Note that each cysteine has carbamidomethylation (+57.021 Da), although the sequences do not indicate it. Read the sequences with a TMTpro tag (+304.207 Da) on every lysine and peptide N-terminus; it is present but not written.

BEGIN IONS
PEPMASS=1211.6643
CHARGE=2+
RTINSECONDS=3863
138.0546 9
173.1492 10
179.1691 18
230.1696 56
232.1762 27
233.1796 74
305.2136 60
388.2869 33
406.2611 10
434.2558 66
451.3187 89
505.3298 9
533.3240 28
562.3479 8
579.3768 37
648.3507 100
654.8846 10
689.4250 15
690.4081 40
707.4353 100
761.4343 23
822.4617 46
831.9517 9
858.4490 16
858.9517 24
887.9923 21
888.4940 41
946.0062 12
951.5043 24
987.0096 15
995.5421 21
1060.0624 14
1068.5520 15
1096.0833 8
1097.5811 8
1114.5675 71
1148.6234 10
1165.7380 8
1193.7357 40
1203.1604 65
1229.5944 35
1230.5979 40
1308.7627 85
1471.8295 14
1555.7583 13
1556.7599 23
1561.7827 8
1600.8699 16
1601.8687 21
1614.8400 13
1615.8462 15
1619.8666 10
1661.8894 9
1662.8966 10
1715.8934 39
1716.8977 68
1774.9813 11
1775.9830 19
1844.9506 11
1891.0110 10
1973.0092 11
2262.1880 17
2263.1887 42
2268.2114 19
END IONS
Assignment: EVDLKDYEDQQK, firm, 99%
PTMs: only the fixed ones
Calculated monoisotopic mass: 2421.3209 Da
Mass error: -2.8 ppm
Intensity explained: 71%
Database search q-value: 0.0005
Neutral mass: 2421.314 Da
Residues whose order the peaks leave open: none
Interpreted peaks: 451.3187 = y1 | 579.3768 = y2 | 707.4353 = y3 | 822.4617 = y4 | 951.5043 = y5 | 1114.5675 = y6 | 1229.5944 = y7 | 1661.8894 = y8 | 1774.9813 = y9 | 887.9923 = y9++ | 434.2558 = b1 | 533.3240 = b2 | 648.3507 = b3 | 761.4343 = b4 | 1193.7357 = b5 | 1308.7627 = b6 | 654.8846 = b6++ | 1471.8295 = b7 | 1600.8699 = b8 | 1715.8934 = b9 | 858.4490 = b9++ | 562.3479 = y2-NH3 | 689.4250 = y3-H2O | 690.4081 = y3-NH3 | 406.2611 = a1 | 505.3298 = a2 | 1165.7380 = a5 | 1203.1604 = p-NH3++ | 305.2136 = tag ion | 858.9517 = b9++ iso1 | 888.4940 = y9++ iso1 | 1230.5979 = y7 iso1 | 1601.8687 = b8 iso1 | 1662.8966 = y8 iso1 | 1716.8977 = b9 iso1 | 1775.9830 = y9 iso1

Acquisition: The sample under study is from Homo sapiens. enzyme=trypsin. Which instrument and fragmentation? Orbitrap Exploris 480 and HCD.